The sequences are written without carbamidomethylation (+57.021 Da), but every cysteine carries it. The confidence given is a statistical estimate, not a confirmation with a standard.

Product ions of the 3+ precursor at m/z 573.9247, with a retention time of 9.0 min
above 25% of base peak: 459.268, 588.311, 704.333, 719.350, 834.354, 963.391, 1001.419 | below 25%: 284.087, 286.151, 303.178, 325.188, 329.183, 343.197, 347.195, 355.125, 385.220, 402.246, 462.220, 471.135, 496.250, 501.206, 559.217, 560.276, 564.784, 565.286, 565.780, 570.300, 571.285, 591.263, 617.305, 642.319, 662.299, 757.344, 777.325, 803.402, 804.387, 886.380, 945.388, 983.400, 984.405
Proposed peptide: KQQQEDEDMEGVQR
Est. probability: 99%
Modified residues: none; Precursor error: -0.4 ppm; Intensity explained: 47%; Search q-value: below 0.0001; Neutral mass: 1718.752 Da; Order not fixed by the main ion series: K1-Q3, Q4-E5, E7-D8, Q13-R14
Ions assigned: 303.178 y2 +QR | 402.246 y3 +V | 459.268 y4 +G | 588.311 y5 +E | 719.350 y6 +M | 385.220 b3 +KQQ | 642.319 b5 +QE | 757.344 b6 +D | 1001.419 b8 +ED | 286.151 y2-NH3 | 570.300 y5-H2O | 571.285 y5-NH3 | 496.250 b4-NH3 | 983.400 b8-H2O | 984.405 b8-H2O M+1

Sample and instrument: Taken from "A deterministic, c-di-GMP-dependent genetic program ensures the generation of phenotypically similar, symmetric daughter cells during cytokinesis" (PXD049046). The sample was sourced from Myxococcus xanthus. Conditions of this sample: material: cells; treatment: biotin 100 µM and cephalexin 35 µg/ml; time: 4 h; medium: 1% CTT liquid medium; extract: streptavidin enrichment of biotinylated proteins, on-bead tryptic digest. The digesting enzyme was trypsin. These are HCD spectra acquired on Orbitrap Exploris 480.